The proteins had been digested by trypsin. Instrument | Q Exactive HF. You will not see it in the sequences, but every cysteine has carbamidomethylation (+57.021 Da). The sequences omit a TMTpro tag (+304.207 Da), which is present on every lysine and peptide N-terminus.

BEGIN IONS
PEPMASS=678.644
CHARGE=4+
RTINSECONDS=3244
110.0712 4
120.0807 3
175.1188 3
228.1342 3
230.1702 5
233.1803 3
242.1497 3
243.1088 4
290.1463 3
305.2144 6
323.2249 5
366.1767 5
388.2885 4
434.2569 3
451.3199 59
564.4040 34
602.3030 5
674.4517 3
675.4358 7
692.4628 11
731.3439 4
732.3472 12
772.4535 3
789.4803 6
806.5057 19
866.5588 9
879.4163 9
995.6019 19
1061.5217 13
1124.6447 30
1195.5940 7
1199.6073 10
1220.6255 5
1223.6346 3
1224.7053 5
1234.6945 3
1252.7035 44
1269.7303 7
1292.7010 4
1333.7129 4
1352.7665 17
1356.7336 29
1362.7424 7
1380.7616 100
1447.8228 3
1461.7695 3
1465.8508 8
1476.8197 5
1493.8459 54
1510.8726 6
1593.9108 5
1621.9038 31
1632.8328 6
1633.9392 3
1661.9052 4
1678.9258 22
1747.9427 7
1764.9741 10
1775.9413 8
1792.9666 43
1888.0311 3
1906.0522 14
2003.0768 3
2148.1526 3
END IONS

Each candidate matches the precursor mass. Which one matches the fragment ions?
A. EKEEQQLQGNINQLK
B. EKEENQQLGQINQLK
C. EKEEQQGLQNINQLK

Answer: A
Matching b and y ions: 16 for A, 11 for B and 14 for C.

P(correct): 0.99
Peak labels: int. NI 228.13; int. QL 242.15; int. NQ 243.11; whole tag 305.21; b(1) 434.26; y(1) 451.32; y(2) 564.40; y(3)-H2O 674.45; y(3)-NH3 675.44; y(3) 692.46; y(4)-NH3 789.48; y(4) 806.51; b(2) 866.56; b(3) 995.60; b(4) 1124.64; a(5) 1224.71; b(5)-H2O 1234.69; b(5) 1252.70; a(6) 1352.77; b(6)-H2O 1362.74; b(6) 1380.76; a(7) 1465.85; b(7)-NH3 1476.82; b(7) 1493.85; a(8) 1593.91; b(8) 1621.90; b(9)-NH3 1661.91; b(9) 1678.93; a(10) 1764.97; b(10)-NH3 1775.94; b(10) 1792.97; b(11)-H2O 1888.03; b(11) 1906.05; b(12)-NH3 2003.08; b(13) 2148.15